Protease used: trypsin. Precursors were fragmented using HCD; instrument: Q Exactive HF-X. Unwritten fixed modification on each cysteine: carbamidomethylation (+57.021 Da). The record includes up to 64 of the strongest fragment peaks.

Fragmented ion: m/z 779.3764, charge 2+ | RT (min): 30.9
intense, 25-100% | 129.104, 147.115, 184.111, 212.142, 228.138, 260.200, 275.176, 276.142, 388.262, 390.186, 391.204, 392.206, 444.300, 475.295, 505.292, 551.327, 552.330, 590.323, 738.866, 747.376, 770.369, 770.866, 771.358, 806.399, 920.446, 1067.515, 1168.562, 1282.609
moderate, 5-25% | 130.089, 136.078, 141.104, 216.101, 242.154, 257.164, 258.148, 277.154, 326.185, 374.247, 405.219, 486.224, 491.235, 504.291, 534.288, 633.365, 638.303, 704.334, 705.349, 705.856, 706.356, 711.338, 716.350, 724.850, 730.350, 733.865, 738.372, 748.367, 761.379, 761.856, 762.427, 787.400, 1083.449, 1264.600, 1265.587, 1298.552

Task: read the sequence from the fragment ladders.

The precursor ion at m/z 779.3764 carries charge 2+, so its neutral mass is 1556.738 Da.

y series (read from the C-terminus; start 19.018, water plus a proton):
y1 147.115: +128.097 = K
y2 260.200: +113.085 = L/I
y3 374.247: +114.047 = N
y4 475.295: +101.048 = T
y5 590.323: +115.028 = D
y6 705.349: +115.026 = D
y7 806.399: +101.050 = T
y8 920.446: +114.047 = N
y9 1067.515: +147.069 = F
y10 1168.562: +101.047 = T
y11 1282.609: +114.047 = N
How far from the last y ion to MH+? 275.14 = a gap that may be F + Q, or K + M(+15.99) (this step gives no order)

Here is the b series, read from the N-terminus and starting from a proton (1.007):
b2 276.142: +275.135 = a gap that may be F + Q, or K + M(+15.99) (this step gives no order)
b3 390.186: +114.044 = N
b4 491.235: +101.049 = T
b5 638.303: +147.068 = F
b ion 1083.449: +445.146 = a gap, not read here
b ion 1298.552: +215.103 = a gap that may be N + T, or Q + S (this step gives no order)
How far from the last b ion to MH+ minus water? 241.18 = a gap that may be K + L/I (this step gives no order)

What the steps support is (275.135 Da)NTFNTDDTNLK; they leave the rest open. Each L may be isoleucine.

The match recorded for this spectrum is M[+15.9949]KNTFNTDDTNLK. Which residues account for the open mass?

275.135 Da is M[+15.9949]K, whose residues add up to 275.130.
Total: 1556.714 Da calculated, 1556.738 Da from the precursor.

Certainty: 0.99
Annotation:
129.10 y1-H2O
130.09 y1-NH3
147.12 y1
212.14 b2-CH4SO
216.10 internal NT
228.14 internal NL
260.20 y2
276.14 b2
326.19 b3-CH4SO
374.25 y3
390.19 b3
475.30 y4
491.24 b4
590.32 y5
638.30 b5
705.35 y6
705.86 y12++
706.36 y12++ 13C
747.38 precursor-CH4SO++
770.37 precursor-H2O++
770.87 precursor-NH3++
806.40 y7
920.45 y8
1067.52 y9
1083.45 b9
1168.56 y10
1264.60 y11-H2O
1265.59 y11-NH3
1282.61 y11
1298.55 b11